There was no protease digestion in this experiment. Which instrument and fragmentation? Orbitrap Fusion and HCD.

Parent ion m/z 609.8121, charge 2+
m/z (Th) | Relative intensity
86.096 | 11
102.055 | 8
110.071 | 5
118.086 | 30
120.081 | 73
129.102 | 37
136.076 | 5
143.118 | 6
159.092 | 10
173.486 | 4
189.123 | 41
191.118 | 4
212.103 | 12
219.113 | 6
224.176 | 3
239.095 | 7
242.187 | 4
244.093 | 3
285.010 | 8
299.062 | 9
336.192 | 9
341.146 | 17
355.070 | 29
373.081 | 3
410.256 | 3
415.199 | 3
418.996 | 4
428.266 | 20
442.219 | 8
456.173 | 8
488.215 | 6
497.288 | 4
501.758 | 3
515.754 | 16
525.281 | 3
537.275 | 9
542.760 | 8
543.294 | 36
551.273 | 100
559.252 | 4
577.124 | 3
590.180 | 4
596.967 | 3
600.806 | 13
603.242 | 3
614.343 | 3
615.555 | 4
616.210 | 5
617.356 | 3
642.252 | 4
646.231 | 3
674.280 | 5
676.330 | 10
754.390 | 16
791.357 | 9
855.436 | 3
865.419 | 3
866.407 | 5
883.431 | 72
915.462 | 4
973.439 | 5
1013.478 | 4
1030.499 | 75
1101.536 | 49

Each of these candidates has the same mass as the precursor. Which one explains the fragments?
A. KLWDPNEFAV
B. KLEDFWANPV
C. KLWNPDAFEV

Answer: A
b and y ion matches: 15 for A, 4 for B and 7 for C.

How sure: confident, 99%
Fragment assignments:
118.086	y_1
189.123	y_2
336.192	y_3
676.330	y_6
791.357	y_7
242.187	b_2
428.266	b_3
543.294	b_4
754.390	b_6
883.431	b_7
442.219	b_7^2
1030.499	b_8
515.754	b_8^2
1101.536	b_9
551.273	b_9^2
224.176	b_2-18
410.256	b_3-18
525.281	b_4-18
865.419	b_7-18
866.407	b_7-17
1013.478	b_8-17
542.760	b_9-17^2
855.436	a_7
600.806	parent-18^2
191.118	internal FA-28
212.103	internal PN
219.113	internal FA
244.093	internal NE
341.146	internal PNE
415.199	internal LWD
456.173	internal DPNE
488.215	internal PNEF
559.252	internal PNEFA
86.096	immonium L/I
102.055	immonium E
120.081	immonium F
159.092	immonium W